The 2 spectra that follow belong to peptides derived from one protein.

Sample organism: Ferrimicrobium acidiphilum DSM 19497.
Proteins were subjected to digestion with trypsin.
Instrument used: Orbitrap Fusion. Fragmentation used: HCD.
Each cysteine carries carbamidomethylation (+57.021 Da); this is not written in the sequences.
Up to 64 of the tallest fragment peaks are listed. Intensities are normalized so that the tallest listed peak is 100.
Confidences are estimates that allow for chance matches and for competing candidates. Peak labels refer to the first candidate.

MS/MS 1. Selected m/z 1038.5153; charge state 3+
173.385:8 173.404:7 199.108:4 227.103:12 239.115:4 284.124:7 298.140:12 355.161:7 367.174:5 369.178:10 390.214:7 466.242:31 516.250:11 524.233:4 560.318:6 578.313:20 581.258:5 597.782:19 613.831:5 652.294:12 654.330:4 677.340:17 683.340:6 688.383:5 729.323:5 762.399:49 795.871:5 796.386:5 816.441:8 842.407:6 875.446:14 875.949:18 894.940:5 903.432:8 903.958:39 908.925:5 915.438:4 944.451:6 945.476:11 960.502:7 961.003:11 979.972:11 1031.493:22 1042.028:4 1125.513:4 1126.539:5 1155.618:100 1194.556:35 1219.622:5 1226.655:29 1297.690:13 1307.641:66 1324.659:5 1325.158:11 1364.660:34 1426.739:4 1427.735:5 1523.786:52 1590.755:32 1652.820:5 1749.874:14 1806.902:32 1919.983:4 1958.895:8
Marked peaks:
mz,ion
390.214,y3
560.318,y5
688.383,y6
816.441,y7
945.476,y8
1155.618,y10
578.313,y10^2
1226.655,y11
613.831,y11^2
1297.690,y12
1426.739,y13
1523.786,y14
762.399,y14^2
1652.820,y15
1749.874,y16
875.446,y16^2
1806.902,y17
903.958,y17^2
1919.983,y18
960.502,y18^2
1042.028,y19^2
1324.659,y24^2
239.115,b2
367.174,b4
466.242,b5
677.340,b7
903.432,b9
1031.493,b10
516.250,b10^2
1194.556,b11
597.782,b11^2
1307.641,b12
654.330,b12^2
1364.660,b13
1590.755,b15
795.871,b15^2
908.925,b17^2
944.451,b18^2
979.972,b19^2
894.940,y17-H2O^2
199.108,internal PE-CO
227.103,internal PE
284.124,internal GPE
298.140,internal PEA
355.161,internal PEQ
369.178,internal PEAA
524.233,internal PEPEA
729.323,internal PNPEQY
875.949,y16^2 iso1
961.003,y18^2 iso1
1325.158,y24^2 iso1
1427.735,y13 iso1
Peptide: THGAVPNPEQYIGPEPEAAPLEQQGLGWK - 99%

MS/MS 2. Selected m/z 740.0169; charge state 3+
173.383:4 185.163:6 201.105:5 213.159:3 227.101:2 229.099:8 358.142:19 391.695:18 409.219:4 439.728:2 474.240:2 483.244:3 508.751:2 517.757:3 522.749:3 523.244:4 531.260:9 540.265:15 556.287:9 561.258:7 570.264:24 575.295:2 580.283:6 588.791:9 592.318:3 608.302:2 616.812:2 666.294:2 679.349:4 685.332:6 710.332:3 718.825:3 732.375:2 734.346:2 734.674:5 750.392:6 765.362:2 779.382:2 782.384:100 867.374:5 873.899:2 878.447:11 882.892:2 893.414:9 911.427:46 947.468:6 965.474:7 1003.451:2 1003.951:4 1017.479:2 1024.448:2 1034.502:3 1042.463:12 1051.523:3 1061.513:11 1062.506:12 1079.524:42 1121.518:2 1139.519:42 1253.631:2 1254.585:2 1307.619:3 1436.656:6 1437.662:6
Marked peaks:
mz,ion
409.219,y3
556.287,y4
685.332,y5
782.384,y6
391.695,y6^2
911.427,y7
1042.463,y8
1139.519,y9
570.264,y9^2
1003.451,y17^2
213.159,b2
592.318,b5
679.349,b6
750.392,b7
878.447,b8
439.728,b8^2
965.474,b9
483.244,b9^2
1079.524,b10
540.265,b10^2
588.791,b11^2
1307.619,b12
1436.656,b13
718.825,b13^2
765.362,y6-NH3
893.414,y7-H2O
1024.448,y8-H2O
1121.518,y9-H2O
561.258,y9-H2O^2
575.295,b5-NH3
732.375,b7-H2O
947.468,b9-H2O
474.240,b9-H2O^2
1061.513,b10-H2O
1062.506,b10-NH3
531.260,b10-H2O^2
580.283,b11-NH3^2
185.163,a2
1051.523,a10
734.346,parent-NH3^3
201.105,internal PM-CO
227.101,internal EP
229.099,internal PM
358.142,internal PME
734.674,parent-NH3^3 iso1
1003.951,y17^2 iso1
1437.662,b13 iso1
Peptide: VLNQHSAQSNPMEPEFAYR - 99%

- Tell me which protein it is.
  Catalase-peroxidase (katG, A0A0D8FQQ1).

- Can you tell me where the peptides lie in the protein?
  VLNQHSAQSNPMEPEFAYR (36-54), THGAVPNPEQYIGPEPEAAPLEQQGLGWK (265-293).

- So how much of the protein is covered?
  Together they cover 48 out of 733 residues (7%).